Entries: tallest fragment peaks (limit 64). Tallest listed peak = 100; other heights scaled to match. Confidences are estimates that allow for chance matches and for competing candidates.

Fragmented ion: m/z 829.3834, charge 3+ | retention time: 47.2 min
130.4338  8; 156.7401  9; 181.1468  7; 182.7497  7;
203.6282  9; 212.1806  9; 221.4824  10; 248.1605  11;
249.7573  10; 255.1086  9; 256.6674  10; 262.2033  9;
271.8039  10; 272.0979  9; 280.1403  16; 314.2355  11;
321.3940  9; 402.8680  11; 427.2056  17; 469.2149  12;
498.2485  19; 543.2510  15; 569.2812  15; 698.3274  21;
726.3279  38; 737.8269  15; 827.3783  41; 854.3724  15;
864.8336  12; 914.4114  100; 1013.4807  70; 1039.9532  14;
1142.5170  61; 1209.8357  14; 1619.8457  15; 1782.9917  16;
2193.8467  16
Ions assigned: 248.1605 (y2), 726.3279 (y6), 827.3783 (y7), 914.4114 (y8), 1013.4807 (y9), 1142.5170 (y10), 280.1403 (b3), 427.2056 (b4), 498.2485 (b5), 569.2812 (b6), 698.3274 (b7), 854.3724 (b9-H2O)
Matches:
1. AAHFAAESSTGTNVEVSTTDDFTK | 90%
Calculated mass: 2485.1245 Da
Error: +1.6 ppm
Bonds covered: 11 of 23
Organism: Candidatus Thiodictyon
Neutral mass: 2485.128 Da
Stretches of unproven order: A1-H3, S8-V14, T19-F22, T23-K24

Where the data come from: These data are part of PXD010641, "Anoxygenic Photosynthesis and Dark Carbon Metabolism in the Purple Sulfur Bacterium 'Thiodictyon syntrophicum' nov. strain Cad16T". The sample was prepared from Candidatus Thiodictyon syntrophicum str. Cad16. Cell pellets lysed in sodium deoxycholate, sonicated, digested with iST kit; nanoLC C18 column, Q Exactive DDA, label-free quantification with MaxQuant. Experimental condition: strain: Cad16T; genome: GCA_002813775.1; material: cells from in situ dialysis bag culture; medium: autotrophic Pfennig's medium II; setting: Lake Cadagno chemocline, in situ. Enzyme: trypsin. Instrument and fragmentation method: Q Exactive, HCD.